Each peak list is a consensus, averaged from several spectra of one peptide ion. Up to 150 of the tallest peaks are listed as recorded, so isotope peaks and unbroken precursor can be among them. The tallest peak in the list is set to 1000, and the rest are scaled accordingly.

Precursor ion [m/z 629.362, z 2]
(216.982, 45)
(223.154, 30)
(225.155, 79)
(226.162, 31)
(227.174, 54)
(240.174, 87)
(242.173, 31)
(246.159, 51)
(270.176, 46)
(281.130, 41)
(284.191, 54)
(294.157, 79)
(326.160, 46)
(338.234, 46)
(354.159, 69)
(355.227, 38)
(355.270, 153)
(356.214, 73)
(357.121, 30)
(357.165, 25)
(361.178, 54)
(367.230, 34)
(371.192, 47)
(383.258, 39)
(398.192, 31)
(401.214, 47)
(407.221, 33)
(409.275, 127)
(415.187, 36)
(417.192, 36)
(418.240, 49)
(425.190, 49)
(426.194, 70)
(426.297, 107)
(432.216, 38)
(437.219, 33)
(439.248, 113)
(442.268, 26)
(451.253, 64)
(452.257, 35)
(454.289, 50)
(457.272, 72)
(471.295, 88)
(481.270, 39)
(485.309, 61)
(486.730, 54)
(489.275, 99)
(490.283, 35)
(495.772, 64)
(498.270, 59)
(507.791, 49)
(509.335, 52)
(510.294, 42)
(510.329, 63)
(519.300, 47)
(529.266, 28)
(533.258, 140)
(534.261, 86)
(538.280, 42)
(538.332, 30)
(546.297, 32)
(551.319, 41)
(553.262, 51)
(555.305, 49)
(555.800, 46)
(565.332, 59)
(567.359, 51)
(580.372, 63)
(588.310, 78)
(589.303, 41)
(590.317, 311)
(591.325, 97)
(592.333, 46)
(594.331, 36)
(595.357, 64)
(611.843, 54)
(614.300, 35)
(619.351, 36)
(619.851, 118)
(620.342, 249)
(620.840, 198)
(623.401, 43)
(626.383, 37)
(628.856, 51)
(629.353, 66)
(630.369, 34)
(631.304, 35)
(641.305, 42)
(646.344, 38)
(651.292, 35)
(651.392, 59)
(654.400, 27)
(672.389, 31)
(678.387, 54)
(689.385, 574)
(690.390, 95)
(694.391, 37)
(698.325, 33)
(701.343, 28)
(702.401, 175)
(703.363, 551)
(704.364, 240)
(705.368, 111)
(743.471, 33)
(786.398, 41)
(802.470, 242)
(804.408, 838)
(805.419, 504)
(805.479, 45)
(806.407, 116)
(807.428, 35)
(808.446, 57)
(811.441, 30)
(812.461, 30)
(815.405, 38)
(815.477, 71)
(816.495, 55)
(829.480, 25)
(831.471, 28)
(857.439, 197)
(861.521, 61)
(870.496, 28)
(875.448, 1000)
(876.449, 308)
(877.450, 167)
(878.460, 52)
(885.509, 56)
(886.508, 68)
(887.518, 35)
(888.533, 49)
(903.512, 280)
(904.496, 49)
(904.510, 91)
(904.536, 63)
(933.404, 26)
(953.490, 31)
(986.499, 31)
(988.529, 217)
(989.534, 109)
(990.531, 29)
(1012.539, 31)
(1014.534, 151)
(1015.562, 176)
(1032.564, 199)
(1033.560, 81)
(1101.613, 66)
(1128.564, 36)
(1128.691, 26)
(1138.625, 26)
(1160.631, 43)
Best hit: VGLLATGLTADAR
Posterior probability: 99%
Modifications: none
Calculated mass: 1256.7089 Da
Backbone bonds with an ion: 10 of 12
Order taken from the database: V1-G2, A12-R13
Interpreted peaks: 246.16 = y2, 361.18 = y3, 432.22 = y4, 533.26 = y5, 646.34 = y6, 703.36 = y7, 804.41 = y8, 875.45 = y9, 988.53 = y10, 1101.61 = y11, 551.32 = y11++, 270.18 = b3, 383.26 = b4, 454.29 = b5, 1012.54 = b11, 415.19 = y4-NH3, 786.40 = y8-H2O, 857.44 = y9-H2O, 355.27 = a4, 426.30 = a5, 620.34 = p-H2O++, 629.35 = p++, 284.19 = int. GLL, 355.23 = int. GLLA, 534.26 = y5 M+1, 620.84 = p-H2O++ M+1, 704.36 = y7 M+1, 705.37 = y7 M+2, 805.42 = y8 M+1, 876.45 = y9 M+1, 877.45 = y9 M+2, 878.46 = y9 M+3, 989.53 = y10 M+1, 990.53 = y10 M+2

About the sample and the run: Sample species: Zea mays. The spectra were recorded with CID fragmentation.